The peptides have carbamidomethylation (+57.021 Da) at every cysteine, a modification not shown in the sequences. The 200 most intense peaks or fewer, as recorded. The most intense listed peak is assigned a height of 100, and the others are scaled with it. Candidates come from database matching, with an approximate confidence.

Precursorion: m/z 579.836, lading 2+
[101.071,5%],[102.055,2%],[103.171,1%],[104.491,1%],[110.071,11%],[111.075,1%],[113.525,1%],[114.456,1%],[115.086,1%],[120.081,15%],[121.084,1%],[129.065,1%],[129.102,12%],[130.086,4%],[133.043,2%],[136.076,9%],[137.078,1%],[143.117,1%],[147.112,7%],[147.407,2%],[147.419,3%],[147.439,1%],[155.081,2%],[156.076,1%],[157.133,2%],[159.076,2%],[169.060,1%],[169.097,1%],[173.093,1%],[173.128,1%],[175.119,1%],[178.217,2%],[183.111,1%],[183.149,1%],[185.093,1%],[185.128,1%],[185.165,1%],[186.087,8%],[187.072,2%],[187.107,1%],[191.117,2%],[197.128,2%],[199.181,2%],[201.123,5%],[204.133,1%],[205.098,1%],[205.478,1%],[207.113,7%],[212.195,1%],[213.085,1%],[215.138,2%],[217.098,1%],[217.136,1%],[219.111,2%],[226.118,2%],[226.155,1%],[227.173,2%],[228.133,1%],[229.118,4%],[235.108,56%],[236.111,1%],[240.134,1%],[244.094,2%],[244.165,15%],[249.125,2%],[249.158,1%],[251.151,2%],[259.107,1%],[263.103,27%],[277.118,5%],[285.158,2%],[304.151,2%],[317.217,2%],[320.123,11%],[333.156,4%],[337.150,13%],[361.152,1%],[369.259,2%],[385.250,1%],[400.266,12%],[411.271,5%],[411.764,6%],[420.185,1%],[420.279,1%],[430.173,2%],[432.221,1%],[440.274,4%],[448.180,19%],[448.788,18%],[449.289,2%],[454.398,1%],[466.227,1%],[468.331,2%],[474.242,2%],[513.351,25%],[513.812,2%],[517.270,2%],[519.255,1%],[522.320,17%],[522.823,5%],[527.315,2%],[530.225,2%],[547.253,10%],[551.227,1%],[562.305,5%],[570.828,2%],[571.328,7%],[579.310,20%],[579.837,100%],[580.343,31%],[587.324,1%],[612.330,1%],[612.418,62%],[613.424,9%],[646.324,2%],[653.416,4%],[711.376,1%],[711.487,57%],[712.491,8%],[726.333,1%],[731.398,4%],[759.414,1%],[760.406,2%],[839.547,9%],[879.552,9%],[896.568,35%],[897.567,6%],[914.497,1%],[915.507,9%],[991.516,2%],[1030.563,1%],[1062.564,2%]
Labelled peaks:
  147.11 y1 +K
  244.17 y2 +P
  400.27 y3 +R
  513.35 y4 +L
  612.42 y5 +V
  711.49 y6 +V
  839.55 y7 +Q
  420.28 y7++
  896.57 y8 +G
  448.79 y8++
  522.32 y9++ +F
  263.10 b2 +DF
  320.12 b3 +G
  448.18 b4 +Q
  547.25 b5 +V
  646.32 b6 +V
  759.41 b7 +L
  915.51 b8 +R
  129.10 y1-H2O
  130.09 y1-NH3
  226.16 y2-H2O
  411.76 y7-NH3++
  879.55 y8-NH3
  440.27 y8-NH3++
  513.81 y9-NH3++
  430.17 b4-H2O
  530.23 b5-NH3
  235.11 a2
  420.19 a4
  519.26 a5
  570.83 p-H2O++
  571.33 p-NH3++
  579.84 p++
  186.09 internal GQ
  205.10 internal FG
  228.13 internal QV
  285.16 internal GQV
  333.16 internal FGQ
  369.26 internal VLR
  432.22 internal FGQV
  468.33 internal VVLR
  101.07 imm Q
  120.08 imm F
  121.08 imm F 13C
  236.11 a2 13C
  449.29 y8++ 13C
  522.82 y9++ 13C
  580.34 p++ 13C
  613.42 y5 13C
  712.49 y6 13C
  897.57 y8 13C
Ranking:
1) DFGQVVLRPK	high, 99%
PTMs: none
Chemical formula: C53H87N15O14
Matched intensity: 77%
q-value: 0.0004
Observed mass: 1157.657 Da
Termini: one end was not made by the enzyme
Residues whose order the peaks leave open: none

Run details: Conditions of this sample: run type: standard; material: synthetic tryptic peptide pool. The instrument in this experiment was Orbitrap Fusion ETD; ions were fragmented by HCD. Material: synthetic peptides.